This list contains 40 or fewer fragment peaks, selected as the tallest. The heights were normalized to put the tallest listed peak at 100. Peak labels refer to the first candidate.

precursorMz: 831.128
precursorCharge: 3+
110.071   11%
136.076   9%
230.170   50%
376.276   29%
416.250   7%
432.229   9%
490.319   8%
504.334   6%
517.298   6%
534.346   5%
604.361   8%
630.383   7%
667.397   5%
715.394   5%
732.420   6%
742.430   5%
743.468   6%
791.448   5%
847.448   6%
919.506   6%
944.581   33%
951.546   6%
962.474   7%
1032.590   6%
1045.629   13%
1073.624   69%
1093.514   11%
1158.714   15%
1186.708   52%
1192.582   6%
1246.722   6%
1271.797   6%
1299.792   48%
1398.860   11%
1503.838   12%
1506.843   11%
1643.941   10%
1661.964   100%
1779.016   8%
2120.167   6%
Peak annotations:
y(1) +K(+229.16): 376.276
y(2) +N: 490.319
y(3) +N: 604.361
y(4) +Q: 732.420
y(5) +D: 847.448
y(6) +D: 962.474
y(7) +M: 1093.514
y(8) +V: 1192.582
b(4): 944.581
b(5) +E: 1073.624
b(6) +I: 1186.708
b(7) +L: 1299.792
b(8) +V: 1398.860
y(4)-NH3: 715.394
a(5): 1045.629
a(6): 1158.714
a(7): 1271.797
cleaved tag: 230.170
Leading candidate: (+229.16)-K(+229.16)LEDEILVMDDQNNK(+229.16)
Probability correct: 99%
Mods: a TMT 6/10/11-plex tag on the N-terminus, a TMT 6/10/11-plex tag on K1 and a TMT 6/10/11-plex tag on K15
Chemical formula: C99[13C]12H186N23[15N]3O35S
Monoisotopic mass: 2490.3608 Da
Bond coverage: 11 of 14
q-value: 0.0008
From protein: Myosin-11 (MYH11, P35749)
Residues: 982-996
Taxon: Homo sapiens
Order not shown by the fragments: K1-D4

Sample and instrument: Biological source: Homo sapiens. Recorded for this sample: material: esophageal biopsy; multiplexed: Barrett's esophagus, paired adjacent normal and non-Barrett's control biopsies. Proteolytic enzyme: trypsin. Note that the instrument was Q Exactive HF-X. The peak lists were processed by MaxQuant, which moves fragments of known charge to their 1+ m/z.